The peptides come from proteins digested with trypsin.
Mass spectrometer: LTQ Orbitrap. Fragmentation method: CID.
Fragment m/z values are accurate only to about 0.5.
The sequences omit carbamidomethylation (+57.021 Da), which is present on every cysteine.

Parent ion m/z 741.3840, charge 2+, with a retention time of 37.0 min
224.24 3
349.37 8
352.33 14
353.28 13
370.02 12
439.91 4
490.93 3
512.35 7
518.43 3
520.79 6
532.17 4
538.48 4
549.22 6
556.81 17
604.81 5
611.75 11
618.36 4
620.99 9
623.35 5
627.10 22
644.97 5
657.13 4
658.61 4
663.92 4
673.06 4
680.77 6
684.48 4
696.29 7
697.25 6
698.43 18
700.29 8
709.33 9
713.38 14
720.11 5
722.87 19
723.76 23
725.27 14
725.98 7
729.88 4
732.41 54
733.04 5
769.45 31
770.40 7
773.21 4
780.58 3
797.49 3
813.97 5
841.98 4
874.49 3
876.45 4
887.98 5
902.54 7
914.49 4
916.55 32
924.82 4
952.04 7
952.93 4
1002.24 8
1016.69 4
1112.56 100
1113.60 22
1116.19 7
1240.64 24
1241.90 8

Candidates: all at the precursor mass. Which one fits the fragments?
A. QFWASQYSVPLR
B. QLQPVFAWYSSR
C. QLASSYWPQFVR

Choice B (QLQPVFAWYSSR). The b and y ion matches total 0 for A, 11 for B and 3 for C.

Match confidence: 99%
Peak identities:
| m/z | ion |
|---|---|
| 224.24 | b2-H2O |
| 349.37 | y3 |
| 352.33 | b3-H2O |
| 370.02 | b3 |
| 512.35 | y4 |
| 538.48 | a5 |
| 549.22 | b5-NH3 |
| 556.81 | y9++ |
| 620.99 | y10++ |
| 696.29 | b6-NH3 |
| 698.43 | y5 |
| 713.38 | b6 |
| 732.41 | parent-H2O++ |
| 769.45 | y6 |
| 770.40 | y6 M+1 |
| 916.55 | y7 |
| 1112.56 | y9 |
| 1113.60 | y9 M+1 |
| 1240.64 | y10 |